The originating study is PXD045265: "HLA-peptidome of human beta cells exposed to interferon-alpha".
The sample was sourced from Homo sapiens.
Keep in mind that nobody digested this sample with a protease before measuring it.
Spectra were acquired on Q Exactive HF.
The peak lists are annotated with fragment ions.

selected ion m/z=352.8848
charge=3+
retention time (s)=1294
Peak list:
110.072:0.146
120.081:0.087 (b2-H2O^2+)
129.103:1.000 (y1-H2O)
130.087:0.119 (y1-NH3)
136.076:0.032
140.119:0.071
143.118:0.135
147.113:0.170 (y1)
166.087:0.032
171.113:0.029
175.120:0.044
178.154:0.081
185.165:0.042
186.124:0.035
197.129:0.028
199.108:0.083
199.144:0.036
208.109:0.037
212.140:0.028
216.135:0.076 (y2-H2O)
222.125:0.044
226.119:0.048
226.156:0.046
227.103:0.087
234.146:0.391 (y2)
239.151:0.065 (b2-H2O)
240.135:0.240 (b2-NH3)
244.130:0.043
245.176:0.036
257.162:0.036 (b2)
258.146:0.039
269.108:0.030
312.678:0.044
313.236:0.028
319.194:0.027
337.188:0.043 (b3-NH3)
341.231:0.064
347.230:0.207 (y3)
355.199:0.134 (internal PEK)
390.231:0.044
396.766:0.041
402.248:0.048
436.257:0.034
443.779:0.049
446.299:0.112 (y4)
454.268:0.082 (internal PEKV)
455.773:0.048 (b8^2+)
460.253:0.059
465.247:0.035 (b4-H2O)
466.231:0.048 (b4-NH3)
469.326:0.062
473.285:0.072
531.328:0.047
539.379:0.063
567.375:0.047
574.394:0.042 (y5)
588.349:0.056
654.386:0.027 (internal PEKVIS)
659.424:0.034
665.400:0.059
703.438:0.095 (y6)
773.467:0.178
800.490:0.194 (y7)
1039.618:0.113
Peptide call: KQPEKVISK [firm, 99%]
PTMs: none
Error: -1.3 ppm
Explained intensity: 57%
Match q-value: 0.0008
Protein match: Protein PRRC2C (PRRC2C, Q9Y520)
Organism: Homo sapiens
Stretches of unproven order: K1-Q2